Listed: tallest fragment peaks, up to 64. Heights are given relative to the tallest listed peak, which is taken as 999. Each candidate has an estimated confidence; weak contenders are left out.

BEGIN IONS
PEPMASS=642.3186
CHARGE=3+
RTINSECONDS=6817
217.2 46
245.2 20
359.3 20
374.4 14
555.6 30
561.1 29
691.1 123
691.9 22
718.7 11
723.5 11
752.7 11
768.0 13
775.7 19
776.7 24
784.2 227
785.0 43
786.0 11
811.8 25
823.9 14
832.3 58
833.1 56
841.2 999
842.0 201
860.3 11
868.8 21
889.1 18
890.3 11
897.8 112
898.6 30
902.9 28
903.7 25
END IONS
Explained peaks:
mz,ion
691.1,y11++
784.2,y12++ +W
841.2,y13++ +N
897.8,y14++ +I
245.2,b2+ +MI
776.7,b12++
217.2,a2+
Likeliest peptide: MINWDEFEHIHVINK, 0.99
Modified residues: none
Monoisotopic mass: 1923.9302 Da
Matched intensity: 68%
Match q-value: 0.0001
Observed mass: 1923.934 Da
Order not fixed by the main ion series: D5-V12, I13-K15

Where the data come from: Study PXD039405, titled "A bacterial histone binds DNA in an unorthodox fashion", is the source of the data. Experimental condition: organism: Bdellovibrio bacteriovorus; material: cells; extract: sucrose gradient top fraction (soluble cytosolic proteins); method: LTQ Orbitrap Velos, CID, 120 min stepped gradient. The peptides result from digestion with trypsin. Peptide fragmentation: CID. The fragment scans are low resolution (about ±0.5 m/z).